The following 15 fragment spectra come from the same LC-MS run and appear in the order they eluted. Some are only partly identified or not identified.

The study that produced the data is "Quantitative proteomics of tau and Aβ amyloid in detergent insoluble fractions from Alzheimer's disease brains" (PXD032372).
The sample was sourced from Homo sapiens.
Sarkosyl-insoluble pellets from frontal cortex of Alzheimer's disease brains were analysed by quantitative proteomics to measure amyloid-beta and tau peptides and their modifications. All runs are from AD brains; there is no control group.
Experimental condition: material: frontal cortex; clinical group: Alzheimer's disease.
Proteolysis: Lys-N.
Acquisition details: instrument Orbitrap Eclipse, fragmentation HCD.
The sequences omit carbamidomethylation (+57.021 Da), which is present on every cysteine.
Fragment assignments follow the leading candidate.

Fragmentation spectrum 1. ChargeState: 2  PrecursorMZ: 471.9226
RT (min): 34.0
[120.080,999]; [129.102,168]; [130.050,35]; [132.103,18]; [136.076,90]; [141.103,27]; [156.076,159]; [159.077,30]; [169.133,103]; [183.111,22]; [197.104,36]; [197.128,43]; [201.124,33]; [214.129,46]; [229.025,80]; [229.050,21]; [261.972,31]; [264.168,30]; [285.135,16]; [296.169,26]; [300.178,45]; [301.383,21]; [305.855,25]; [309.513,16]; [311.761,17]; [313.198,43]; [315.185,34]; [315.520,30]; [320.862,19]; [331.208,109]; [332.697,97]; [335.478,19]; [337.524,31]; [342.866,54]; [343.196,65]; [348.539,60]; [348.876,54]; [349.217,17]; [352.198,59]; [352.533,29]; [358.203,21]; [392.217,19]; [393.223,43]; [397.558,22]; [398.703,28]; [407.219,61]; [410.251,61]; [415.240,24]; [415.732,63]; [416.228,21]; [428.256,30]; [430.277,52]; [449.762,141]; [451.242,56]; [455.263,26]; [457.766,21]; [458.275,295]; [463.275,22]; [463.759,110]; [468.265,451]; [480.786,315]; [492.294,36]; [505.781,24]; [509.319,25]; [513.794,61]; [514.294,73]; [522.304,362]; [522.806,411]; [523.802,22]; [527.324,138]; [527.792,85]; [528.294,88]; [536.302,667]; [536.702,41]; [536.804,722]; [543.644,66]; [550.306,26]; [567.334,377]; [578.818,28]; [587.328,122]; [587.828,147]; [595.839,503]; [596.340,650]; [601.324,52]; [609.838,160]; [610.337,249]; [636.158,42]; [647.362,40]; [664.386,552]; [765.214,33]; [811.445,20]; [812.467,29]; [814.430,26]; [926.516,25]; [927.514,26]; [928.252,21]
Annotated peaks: none
Top hit: no confident match

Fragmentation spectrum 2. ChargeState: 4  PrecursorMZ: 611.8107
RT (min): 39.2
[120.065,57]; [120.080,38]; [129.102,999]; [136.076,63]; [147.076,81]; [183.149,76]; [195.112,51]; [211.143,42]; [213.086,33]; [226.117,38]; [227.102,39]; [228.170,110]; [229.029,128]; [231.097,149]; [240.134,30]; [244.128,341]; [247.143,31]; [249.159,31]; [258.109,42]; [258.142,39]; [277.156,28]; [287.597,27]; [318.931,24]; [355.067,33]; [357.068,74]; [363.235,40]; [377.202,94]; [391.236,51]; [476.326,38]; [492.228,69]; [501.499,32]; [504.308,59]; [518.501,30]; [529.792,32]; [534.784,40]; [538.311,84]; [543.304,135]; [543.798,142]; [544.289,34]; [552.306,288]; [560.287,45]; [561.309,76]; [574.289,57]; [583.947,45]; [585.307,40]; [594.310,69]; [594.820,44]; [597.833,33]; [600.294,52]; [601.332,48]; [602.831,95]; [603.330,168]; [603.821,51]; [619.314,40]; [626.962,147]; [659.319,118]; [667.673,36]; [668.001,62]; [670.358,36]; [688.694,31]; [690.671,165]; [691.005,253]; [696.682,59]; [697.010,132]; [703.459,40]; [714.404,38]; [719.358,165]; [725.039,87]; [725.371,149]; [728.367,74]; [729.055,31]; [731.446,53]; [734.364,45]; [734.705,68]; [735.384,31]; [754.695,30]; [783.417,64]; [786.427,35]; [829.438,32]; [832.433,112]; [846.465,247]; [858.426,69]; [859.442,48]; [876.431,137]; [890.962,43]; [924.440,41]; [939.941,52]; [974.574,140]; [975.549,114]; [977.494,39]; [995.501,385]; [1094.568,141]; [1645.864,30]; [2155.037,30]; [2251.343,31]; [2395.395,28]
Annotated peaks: 719.36 [b13 2+], 1094.57 [y10], 147.08 [y1], 783.42 [b14 2+], 859.44 [y16 2+], 258.14 [b2], 240.13 [b2-H2O]
Top hit: KEQPLMPARSPDSKIQMVSSSQ (likely)
Probably mixed in: KVYINLDKET (2+, m/z 611.83): 120.07 [y1], 228.17 [b2], 377.20 [y3], 391.24 [b3], 731.45 [b6], 974.57 [b8]

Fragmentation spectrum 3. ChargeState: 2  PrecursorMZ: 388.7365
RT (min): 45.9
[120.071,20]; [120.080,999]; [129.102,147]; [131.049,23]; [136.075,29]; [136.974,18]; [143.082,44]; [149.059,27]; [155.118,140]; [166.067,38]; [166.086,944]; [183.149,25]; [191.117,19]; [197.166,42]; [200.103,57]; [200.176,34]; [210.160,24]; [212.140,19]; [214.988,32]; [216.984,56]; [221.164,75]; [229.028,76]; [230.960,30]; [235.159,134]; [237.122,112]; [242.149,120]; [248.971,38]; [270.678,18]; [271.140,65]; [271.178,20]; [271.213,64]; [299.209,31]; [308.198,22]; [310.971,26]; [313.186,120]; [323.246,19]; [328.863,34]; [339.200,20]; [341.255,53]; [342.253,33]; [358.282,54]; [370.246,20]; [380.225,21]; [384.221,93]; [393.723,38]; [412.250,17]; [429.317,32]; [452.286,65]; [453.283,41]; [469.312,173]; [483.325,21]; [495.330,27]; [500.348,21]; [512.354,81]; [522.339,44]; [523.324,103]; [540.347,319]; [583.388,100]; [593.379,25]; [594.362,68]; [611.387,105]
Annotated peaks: 120.08 [imm. F], 166.09 [y1], 540.35 [b5], 469.31 [b4], 235.16 [b4 2+], 313.19 [internal-LQA], 242.15 [internal-LQ], 237.12 [y2], 611.39 [b6], 523.32 [b5-NH3], 583.39 [a6], 384.22 [internal-LQAA], 512.35 [a5], 594.36 [b6-NH3], 271.14 [internal-QAA], 452.29 [b4-NH3], 200.10 [internal-QA], 341.26 [b3], 143.08 [internal-AA], 522.34 [b5-H2O], 200.18 [a2], 593.38 [b6-H2O], 210.16 [b2-H2O], 380.23 [parent-NH3 2+], 323.25 [b3-H2O], 270.68 [b5 2+]
Top hit: KVLQAAF (likely)

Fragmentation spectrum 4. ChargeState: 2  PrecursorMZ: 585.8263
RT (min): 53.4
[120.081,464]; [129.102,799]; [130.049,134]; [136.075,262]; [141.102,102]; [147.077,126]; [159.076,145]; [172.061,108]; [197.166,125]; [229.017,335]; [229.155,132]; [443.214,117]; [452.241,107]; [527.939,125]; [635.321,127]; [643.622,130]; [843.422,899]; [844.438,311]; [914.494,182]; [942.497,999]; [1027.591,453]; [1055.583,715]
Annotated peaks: 942.50 [b9], 843.42 [b8], 914.49 [y9], 229.16 [y2]
Top hit: KQGNLSSQVPL (probable) or SAGATRAVEVLP (unlikely)
The fragments do not clearly separate these candidates.

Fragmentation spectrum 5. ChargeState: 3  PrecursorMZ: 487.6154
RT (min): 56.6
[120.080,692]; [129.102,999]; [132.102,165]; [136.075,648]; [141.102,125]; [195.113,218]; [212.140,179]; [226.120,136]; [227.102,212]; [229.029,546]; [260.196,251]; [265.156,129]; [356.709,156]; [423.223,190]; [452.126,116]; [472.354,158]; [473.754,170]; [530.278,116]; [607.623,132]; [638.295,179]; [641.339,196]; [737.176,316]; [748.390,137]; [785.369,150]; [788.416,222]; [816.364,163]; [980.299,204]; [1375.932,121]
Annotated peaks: none
Top hit: unidentified

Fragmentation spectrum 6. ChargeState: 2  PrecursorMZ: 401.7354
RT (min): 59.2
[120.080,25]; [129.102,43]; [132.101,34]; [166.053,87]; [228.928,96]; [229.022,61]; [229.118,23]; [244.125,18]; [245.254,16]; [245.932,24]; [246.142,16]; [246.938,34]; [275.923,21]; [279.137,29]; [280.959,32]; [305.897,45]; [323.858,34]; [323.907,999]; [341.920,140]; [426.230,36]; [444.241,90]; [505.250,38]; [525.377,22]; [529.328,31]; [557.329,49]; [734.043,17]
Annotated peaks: 444.24 [b4], 557.33 [b5], 426.23 [b4-H2O], 132.10 [y1], 529.33 [a5], 229.12 [y2-NH3], 244.13 [b2], 246.14 [y2]
Top hit: KDSLINL (likely)

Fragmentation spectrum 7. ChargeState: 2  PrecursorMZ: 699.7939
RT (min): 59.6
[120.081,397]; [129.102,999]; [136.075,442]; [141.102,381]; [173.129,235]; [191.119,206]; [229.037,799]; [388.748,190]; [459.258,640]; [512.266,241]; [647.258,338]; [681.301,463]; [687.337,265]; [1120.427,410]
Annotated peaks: 1120.43 [b11], 120.08 [imm. F], 647.26 [b7]
Top hit: KGDSSGDPCTDLF (possible)

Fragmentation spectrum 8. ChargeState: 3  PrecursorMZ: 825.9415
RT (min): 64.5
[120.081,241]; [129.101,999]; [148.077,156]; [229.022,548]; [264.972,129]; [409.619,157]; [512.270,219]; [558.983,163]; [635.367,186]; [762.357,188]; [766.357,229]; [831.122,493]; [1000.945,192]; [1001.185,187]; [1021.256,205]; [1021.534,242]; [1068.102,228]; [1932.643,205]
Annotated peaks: none
Top hit: no confident match

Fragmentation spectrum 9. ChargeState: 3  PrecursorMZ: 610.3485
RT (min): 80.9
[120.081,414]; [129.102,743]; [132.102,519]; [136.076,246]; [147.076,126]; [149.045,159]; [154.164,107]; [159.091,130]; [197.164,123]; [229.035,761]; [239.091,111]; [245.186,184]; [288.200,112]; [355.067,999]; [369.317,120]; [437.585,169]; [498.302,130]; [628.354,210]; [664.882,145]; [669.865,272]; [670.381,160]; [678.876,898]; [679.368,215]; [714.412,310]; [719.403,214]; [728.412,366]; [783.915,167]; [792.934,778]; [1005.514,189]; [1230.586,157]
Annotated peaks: 678.88 [b12 2+], 792.93 [b14 2+], 132.10 [y1], 728.41 [b13 2+], 719.40 [b13-H2O 2+], 628.35 [b11 2+], 245.19 [y2]
Top hit: KLLSAEERISQTVEIL (probable)

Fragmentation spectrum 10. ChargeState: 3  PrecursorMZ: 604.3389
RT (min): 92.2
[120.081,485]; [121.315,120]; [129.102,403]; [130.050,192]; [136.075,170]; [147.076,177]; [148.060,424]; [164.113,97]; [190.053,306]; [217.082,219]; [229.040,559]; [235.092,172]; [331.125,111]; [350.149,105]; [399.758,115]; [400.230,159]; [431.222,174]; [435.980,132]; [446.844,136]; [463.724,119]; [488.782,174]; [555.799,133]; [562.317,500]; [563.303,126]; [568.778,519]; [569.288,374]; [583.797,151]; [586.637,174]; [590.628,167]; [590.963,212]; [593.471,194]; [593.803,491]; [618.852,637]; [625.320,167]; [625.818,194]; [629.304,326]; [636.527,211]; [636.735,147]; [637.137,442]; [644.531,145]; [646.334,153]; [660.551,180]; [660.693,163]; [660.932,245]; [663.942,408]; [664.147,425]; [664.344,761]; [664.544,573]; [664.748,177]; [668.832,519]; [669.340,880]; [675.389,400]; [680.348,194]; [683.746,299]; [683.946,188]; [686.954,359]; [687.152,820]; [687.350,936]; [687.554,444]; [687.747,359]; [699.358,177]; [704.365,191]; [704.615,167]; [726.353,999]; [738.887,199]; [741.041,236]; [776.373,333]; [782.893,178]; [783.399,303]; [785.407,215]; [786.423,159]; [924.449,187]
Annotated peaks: 618.85 [b11 2+], 562.32 [b10 2+], 120.08 [imm. F], 148.06 [y1], 217.08 [y2-H2O], 130.05 [y1-H2O], 488.78 [b9 2+], 235.09 [y2], 331.13 [y4-H2O]
Top hit: KPSREAPLPFILLGGSE (probable)

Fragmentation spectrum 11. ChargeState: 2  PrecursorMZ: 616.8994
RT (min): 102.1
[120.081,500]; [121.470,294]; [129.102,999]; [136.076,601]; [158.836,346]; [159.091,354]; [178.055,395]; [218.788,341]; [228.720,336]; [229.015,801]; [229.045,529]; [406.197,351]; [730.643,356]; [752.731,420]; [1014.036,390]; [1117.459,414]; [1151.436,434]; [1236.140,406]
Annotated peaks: none
Top hit: unknown

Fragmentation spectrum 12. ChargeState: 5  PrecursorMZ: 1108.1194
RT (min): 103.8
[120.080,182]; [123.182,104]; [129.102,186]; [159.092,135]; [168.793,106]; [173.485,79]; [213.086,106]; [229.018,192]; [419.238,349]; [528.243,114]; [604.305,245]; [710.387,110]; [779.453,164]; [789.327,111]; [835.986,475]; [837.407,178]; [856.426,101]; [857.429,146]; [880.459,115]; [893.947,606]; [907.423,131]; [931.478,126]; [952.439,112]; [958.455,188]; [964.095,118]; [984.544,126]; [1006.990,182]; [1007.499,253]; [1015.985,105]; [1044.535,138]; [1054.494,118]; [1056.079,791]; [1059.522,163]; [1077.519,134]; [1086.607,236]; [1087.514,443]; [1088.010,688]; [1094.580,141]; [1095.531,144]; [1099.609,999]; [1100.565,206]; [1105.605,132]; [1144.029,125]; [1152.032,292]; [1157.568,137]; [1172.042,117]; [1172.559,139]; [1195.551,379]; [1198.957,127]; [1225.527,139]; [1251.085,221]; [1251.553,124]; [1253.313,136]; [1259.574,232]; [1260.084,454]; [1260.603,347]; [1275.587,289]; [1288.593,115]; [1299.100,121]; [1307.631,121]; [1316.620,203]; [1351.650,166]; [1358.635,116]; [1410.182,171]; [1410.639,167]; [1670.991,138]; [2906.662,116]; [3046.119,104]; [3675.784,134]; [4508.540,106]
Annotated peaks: none
Top hit: none found

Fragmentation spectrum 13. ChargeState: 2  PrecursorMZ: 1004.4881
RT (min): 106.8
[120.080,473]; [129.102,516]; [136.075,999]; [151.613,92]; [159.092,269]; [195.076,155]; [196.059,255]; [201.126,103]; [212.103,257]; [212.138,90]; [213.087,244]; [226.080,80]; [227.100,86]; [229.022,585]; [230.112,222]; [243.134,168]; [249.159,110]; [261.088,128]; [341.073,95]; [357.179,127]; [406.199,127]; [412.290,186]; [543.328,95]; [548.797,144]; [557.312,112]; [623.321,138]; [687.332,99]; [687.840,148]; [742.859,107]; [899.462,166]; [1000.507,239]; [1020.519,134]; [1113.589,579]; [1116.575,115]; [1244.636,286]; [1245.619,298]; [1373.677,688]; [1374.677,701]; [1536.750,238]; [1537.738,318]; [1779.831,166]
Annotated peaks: 136.08 [imm. Y], 1374.68 [b12 iso1], 1373.68 [b12], 1113.59 [b10], 1244.64 [b11], 159.09 [imm. W], 212.10 [y2-H2O], 213.09 [y2-NH3], 1000.51 [b9], 1536.75 [b13], 230.11 [y2], 412.29 [b4], 243.13 [internal-LE], 899.46 [b8], 687.84 [b12 2+ iso1], 261.09 [internal-ME], 406.20 [internal-EYL], 687.33 [b12 2+]
Top hit: KGIIWGEDTLMEYLENP (confident)

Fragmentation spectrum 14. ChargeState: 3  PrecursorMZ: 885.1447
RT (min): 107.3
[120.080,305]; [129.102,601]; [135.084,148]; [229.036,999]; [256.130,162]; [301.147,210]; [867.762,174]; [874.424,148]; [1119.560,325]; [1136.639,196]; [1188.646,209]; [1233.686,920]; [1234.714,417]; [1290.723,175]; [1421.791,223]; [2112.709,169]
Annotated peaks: 1233.69 [y11], 1119.56 [b10], 120.08 [imm. F], 1421.79 [y13], 1136.64 [y10], 256.13 [internal-TPG], 874.42 [b8-NH3]
Top hit: KEPNPPIDEVISTPGVVARFVEFL (possible)

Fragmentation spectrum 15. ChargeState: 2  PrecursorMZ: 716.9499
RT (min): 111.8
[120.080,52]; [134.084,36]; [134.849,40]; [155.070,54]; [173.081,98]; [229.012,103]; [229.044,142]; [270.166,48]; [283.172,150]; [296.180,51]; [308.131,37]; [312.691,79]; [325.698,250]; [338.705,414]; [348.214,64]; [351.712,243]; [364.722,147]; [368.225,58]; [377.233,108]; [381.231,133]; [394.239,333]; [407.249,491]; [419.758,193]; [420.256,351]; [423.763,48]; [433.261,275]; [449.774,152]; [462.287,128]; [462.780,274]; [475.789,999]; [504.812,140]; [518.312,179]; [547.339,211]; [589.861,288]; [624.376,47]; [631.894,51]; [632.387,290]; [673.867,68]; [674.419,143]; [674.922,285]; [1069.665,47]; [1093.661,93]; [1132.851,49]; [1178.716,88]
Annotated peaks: none
Top hit: no confident match